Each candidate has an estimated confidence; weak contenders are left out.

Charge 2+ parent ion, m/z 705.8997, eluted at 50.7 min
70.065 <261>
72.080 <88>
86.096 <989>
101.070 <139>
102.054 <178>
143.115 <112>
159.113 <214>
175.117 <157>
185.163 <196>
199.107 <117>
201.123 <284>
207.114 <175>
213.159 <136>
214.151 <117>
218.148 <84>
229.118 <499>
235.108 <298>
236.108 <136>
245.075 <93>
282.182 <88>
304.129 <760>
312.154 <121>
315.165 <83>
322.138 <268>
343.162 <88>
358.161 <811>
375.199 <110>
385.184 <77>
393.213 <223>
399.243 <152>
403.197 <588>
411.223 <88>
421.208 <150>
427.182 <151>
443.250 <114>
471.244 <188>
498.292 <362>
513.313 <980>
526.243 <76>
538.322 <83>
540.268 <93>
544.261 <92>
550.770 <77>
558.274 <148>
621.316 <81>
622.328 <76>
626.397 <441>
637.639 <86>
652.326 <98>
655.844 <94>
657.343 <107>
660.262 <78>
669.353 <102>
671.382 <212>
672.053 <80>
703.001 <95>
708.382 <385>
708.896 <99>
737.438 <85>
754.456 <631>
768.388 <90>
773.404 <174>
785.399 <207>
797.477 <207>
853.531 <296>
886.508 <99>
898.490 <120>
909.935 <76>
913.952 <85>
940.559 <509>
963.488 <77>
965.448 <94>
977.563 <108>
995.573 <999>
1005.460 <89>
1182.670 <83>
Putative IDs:
#1 LDELSVQLPQLR (99%)
Modified residues: none | Formula: C62H107N17O20 | Theoretical neutral mass: 1409.7878 Da | Precursor error: -2.1 ppm | Bonds covered: 8 of 11 | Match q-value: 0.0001 | Protein: Fumarate/nitrate reduction transcriptional regulator Fnr (fnr, A0ABR6VBY0) | Neutral mass: 1409.785 Da | Order not shown by the fragments: L1-D2, P9-L11
Peaks accounted for:
70.065: imm. P
72.080: imm. V
86.096: imm. L/I
101.070: imm. Q
102.054: imm. E
175.117: y1
201.123: a2
229.118: b2
245.075: int. DE
315.165: int. SVQ
358.161: b3
443.250: a4
471.244: b4
513.313: y4
540.268: b5-H2O
558.274: b5
626.397: y5
657.343: b6
737.438: y6-NH3
754.456: y6
768.388: b7-NH3
785.399: b7
853.531: y7
898.490: b8
940.559: y8
1182.670: y10

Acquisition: Sample organism: Pseudomonas taiwanensis. The study tests whether the three respiratory-chain NADH dehydrogenases of the obligate aerobe Pseudomonas taiwanensis are essential, and how knocking out their genes affects physiology and metabolism. Proteomes of wild type and knockout strains were sampled at early, mid and late exponential growth. Sample details: strain: VLB120; material: cells. The protease here was trypsin. Instrument of acquisition: 6550 iFunnel Q-TOF LC/MS.